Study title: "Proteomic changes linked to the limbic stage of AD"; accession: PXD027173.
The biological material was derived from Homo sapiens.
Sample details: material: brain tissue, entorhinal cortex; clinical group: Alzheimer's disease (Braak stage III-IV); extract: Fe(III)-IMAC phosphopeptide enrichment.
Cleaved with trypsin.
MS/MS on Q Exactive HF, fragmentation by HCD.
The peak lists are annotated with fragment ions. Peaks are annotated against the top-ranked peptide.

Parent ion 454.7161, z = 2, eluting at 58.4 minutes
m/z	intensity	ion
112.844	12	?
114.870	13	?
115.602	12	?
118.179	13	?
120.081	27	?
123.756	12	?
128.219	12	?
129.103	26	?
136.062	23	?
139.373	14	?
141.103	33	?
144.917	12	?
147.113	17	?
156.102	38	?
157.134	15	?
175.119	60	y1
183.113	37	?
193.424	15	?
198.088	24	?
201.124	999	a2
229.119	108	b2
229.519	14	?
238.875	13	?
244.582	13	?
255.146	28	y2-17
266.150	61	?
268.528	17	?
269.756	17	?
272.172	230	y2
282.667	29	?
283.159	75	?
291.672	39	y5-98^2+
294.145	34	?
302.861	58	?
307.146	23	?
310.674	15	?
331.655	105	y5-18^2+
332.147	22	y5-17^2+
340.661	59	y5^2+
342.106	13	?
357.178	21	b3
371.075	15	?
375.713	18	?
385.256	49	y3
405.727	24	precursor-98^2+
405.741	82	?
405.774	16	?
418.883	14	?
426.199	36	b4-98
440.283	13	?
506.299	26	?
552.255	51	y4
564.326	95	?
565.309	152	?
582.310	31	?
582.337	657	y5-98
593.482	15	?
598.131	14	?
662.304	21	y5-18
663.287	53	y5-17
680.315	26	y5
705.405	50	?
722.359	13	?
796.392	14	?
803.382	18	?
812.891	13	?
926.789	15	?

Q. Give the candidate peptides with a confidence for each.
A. DIQS[Phospho]LPR (prob. 99%)

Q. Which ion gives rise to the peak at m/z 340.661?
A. m/z: 340.661 | Ion: y5^2+ | Description: the last 5 residues (QSLPR), charge 2+

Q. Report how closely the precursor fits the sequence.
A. Theory gives m/z 454.7155; the error is then +1.3 ppm.